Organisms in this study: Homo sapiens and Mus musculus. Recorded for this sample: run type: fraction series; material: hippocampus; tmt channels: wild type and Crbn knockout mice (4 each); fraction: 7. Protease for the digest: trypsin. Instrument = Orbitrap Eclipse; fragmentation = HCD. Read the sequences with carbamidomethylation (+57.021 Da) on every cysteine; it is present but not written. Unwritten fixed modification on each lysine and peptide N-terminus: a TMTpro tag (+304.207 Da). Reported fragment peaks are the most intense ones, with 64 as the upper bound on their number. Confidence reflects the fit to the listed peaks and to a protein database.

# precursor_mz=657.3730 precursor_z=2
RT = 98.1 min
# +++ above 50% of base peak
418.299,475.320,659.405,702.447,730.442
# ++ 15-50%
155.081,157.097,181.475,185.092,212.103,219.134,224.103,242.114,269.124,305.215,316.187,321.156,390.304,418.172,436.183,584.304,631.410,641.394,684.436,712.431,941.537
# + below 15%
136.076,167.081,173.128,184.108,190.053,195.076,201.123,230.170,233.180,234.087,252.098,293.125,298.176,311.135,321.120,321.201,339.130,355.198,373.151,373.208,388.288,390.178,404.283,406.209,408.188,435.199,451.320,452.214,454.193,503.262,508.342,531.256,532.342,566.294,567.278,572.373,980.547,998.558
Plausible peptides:
- LGPSAPNGPSI (prob. 99%)
Modified residues: only the fixed ones
Calculated monoisotopic mass: 1312.7312 Da
Mass error: +0.2 ppm
Intensity explained: 76%
Residues whose order the peaks leave open: P6-N7, S10-I11
Peak identities: 155.081 -> GP internal, 157.097 -> PS-CO internal, 167.081 -> PS-H2O internal, 184.108 -> PN-CO internal, 185.092 -> PS internal, 201.123 -> y(2)-H2O, 212.103 -> PN internal, 219.134 -> y(2), 224.103 -> GPS-H2O internal, 242.114 -> GPS internal, 269.124 -> PNG internal, 298.176 -> y(3)-H2O, 305.215 -> intact tag, 316.187 -> y(3), 355.198 -> y(4)-H2O, 373.208 -> y(4), 390.304 -> a(1), 418.299 -> b(1), 475.320 -> b(2), 566.294 -> y(6)-H2O, 567.278 -> y(6)-NH3, 572.373 -> b(3), 584.304 -> y(6), 631.410 -> a(4), 641.394 -> b(4)-H2O, 659.405 -> b(4), 702.447 -> a(5), 712.431 -> b(5)-H2O, 730.442 -> b(5), 941.537 -> b(7), 980.547 -> b(8)-H2O, 998.558 -> b(8)